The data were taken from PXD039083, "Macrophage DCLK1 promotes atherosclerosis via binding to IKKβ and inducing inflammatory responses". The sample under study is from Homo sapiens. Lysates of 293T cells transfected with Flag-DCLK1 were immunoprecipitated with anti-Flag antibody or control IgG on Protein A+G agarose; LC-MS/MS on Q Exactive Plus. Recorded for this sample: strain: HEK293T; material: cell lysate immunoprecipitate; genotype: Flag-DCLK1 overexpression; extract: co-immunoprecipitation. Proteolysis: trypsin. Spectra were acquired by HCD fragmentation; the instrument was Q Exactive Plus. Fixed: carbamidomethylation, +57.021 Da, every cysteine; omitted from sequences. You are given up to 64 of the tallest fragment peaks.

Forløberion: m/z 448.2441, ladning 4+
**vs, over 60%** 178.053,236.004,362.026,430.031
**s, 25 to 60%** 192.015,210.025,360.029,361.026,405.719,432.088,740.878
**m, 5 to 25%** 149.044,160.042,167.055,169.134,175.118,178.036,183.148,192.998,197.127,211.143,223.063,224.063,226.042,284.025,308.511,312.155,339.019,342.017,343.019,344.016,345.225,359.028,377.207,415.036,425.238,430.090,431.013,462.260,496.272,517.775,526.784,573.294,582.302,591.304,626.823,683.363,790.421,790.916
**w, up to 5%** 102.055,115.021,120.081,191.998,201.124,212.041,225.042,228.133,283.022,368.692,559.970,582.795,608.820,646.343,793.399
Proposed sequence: LPVDLAEELGHRDVAR
Match probability: 0.99
Precursor error: -0.5 ppm; Explained intensity: 26%; Cleavages seen: 11 of 15; Protein match: Cyclin-dependent kinase inhibitor 2A (CDKN2A, P42771); Location: 113-128; Organism: Homo sapiens; Observed mass: 1788.947 Da; Order not shown by the fragments: L1-P2, H11-D13, V14-A15
Identified fragments:
y1 175.118
y3 345.225
y6²⁺ 377.207
y7²⁺ 405.719
y8²⁺ 462.260
y8³⁺ 308.511
y9²⁺ 526.784
y10²⁺ 591.304
y11²⁺ 626.823
y12²⁺ 683.363
y13²⁺ 740.878
y14²⁺ 790.421
b2 211.143
b4 425.238
y6-NH3²⁺ 368.692
y7-NH3 793.399
y9-H2O²⁺ 517.775
y10-H2O²⁺ 582.302
y10-NH3²⁺ 582.795
a2 183.148
int(PVD) 312.155
int(PVDLA) 496.272
imm(E) 102.055
y14²⁺ M+1 790.916